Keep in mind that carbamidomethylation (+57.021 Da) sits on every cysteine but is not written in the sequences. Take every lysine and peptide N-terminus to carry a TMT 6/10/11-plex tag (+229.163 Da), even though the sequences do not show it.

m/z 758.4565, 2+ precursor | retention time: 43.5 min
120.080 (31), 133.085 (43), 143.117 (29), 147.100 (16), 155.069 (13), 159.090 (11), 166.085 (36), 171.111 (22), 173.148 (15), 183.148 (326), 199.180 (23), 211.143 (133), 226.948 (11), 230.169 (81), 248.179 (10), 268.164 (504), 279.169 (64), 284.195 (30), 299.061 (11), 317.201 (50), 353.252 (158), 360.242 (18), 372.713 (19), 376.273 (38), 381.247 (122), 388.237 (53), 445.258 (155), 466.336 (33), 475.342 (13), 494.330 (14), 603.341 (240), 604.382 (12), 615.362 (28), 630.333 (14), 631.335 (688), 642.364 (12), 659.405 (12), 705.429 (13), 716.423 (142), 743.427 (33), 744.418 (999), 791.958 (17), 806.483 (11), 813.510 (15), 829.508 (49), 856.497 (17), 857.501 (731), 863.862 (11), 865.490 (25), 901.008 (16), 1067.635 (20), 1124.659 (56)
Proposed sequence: SAGWIIPIGLLF
Conf.: 99%
Formula: C73[13C]4H119N14[15N]O16
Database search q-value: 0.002
Order not shown by the fragments: P7-I8
Peak identities:
120.080 31 F immonium
133.085 43 ?
143.117 29 int(IG-CO)
147.100 16 ?
155.069 13 ?
159.090 11 W immonium
166.085 36 y1
171.111 22 int(IG)
173.148 15 ?
183.148 326 int(IP-CO)
199.180 23 ?
211.143 133 int(IP)
226.948 11 ?
230.169 81 tag ion
248.179 10 ?
268.164 504 int(PIG)
279.169 64 y2
284.195 30 int(IGL)
299.061 11 ?
317.201 50 b1
353.252 158 ?
360.242 18 a2
372.713 19 ?
376.273 38 ?
381.247 122 int(IPIG)
388.237 53 b2
445.258 155 b3
466.336 33 ?
475.342 13 ?
494.330 14 int(PIGLL)
603.341 240 a4
604.382 12 ?
615.362 28 ?
630.333 14 ?
631.335 688 b4
642.364 12 ?
659.405 12 y6
705.429 13 ?
716.423 142 a5
743.427 33 ?
744.418 999 b5
791.958 17 ?
806.483 11 ?
813.510 15 ?
829.508 49 a6
856.497 17 ?
857.501 731 b6
863.862 11 ?
865.490 25 ?
901.008 16 ?
1067.635 20 b8
1124.659 56 b9

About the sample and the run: Protein digestion was performed with trypsin. The method of fragmentation was HCD.